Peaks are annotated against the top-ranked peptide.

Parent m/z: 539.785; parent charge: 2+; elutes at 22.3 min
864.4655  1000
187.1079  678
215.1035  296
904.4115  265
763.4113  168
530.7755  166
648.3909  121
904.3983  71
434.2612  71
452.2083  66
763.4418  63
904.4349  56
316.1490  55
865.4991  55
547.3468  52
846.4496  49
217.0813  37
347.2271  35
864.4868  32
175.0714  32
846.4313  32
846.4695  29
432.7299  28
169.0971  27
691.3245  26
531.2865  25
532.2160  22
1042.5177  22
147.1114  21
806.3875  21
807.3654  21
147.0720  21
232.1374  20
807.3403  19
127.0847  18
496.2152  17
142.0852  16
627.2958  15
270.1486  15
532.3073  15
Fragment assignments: 147.11 -> y1+ +K | 347.23 -> y3+ +SI | 434.26 -> y4+ +S | 547.35 -> y5+ +I | 648.39 -> y6+ +T | 763.41 -> y7+ +D | 864.47 -> y8+ +T | 432.73 -> y8++ | 215.10 -> b2+ +DV | 316.15 -> b3+ +T | 532.22 -> b5+ +DT | 846.45 -> y8-H2O+ | 627.30 -> b6-H2O+ | 187.11 -> a2+ | 530.78 -> parent-H2O++ | 175.07 -> SS internal | 217.08 -> TD internal
Peptide: DVTDTISSIK
Estimated confidence: near certain
Next best: none found
Modifications: none | Formula: C45H79N11O19 | Theoretical neutral mass: 1077.5554 Da | Cleavages seen: 7 of 9 | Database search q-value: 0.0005

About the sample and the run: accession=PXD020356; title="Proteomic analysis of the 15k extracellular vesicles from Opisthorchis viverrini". This one is from Opisthorchis viverrini. The proteins had been digested by trypsin. The instrument in this experiment was TripleTOF 6600.